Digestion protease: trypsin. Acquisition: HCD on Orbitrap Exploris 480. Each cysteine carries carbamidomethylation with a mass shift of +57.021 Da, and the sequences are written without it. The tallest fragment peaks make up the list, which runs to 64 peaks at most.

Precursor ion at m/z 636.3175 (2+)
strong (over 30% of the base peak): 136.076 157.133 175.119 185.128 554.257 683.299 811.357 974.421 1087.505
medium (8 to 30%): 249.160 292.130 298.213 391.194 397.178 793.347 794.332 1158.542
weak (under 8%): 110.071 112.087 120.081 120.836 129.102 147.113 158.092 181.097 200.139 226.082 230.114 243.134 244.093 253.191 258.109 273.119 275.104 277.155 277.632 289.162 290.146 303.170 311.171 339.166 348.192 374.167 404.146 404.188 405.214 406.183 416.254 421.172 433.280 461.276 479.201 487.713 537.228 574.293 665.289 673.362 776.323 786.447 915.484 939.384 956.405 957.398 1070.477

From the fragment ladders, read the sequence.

From precursor m/z 636.3175 and charge 2+, the neutral mass comes to 1270.620 Da.

y series | from C-terminus | start H2O + H+ (19.018):
y1 175.119: +156.101 = R
y2 290.146: +115.027 = D
y3 391.194: +101.048 = T
y4 554.257: +163.063 = Y
y5 683.299: +129.042 = E
y6 811.357: +128.058 = Q
y7 974.421: +163.064 = Y
y8 1087.505: +113.084 = L/I
y9 1158.542: +71.037 = A
From the final y ion to the whole peptide (MH+): 113.09 = L/I

Starting from a proton (1.007), the b series reads from the N-terminus:
b2 185.128: +184.121 = a mass that would fit A + L/I
b3 298.213: +113.085 = L/I
b4 461.276: +163.063 = Y

Calculated mass 1270.619 Da; matched peptide LALYQEYTDR. These steps cannot tell L from I.

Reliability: near certain
Peak annotations: 112.087: immonium R-NH3; 136.076: immonium Y; 157.133: a(2); 158.092: y(1)-NH3; 175.119: y(1); 185.128: b(2); 230.114: internal QE-CO; 249.160: internal LY-CO; 258.109: internal QE; 273.119: y(2)-NH3; 277.155: internal LY; 290.146: y(2); 292.130: internal YQ; 298.213: b(3); 348.192: internal ALY; 374.167: y(3)-NH3; 391.194: y(3); 397.178: y(6)-H2O(2+); 405.214: internal LYQ; 406.183: y(6)(2+); 421.172: internal YQE; 433.280: a(4); 461.276: b(4); 479.201: y(7)-NH3(2+); 487.713: y(7)(2+); 537.228: y(4)-NH3; 554.257: y(4); 665.289: y(5)-H2O; 683.299: y(5); 793.347: y(6)-H2O; 794.332: y(6)-NH3; 811.357: y(6); 956.405: y(7)-H2O; 957.398: y(7)-NH3; 974.421: y(7); 1070.477: y(8)-NH3; 1087.505: y(8); 1158.542: y(9)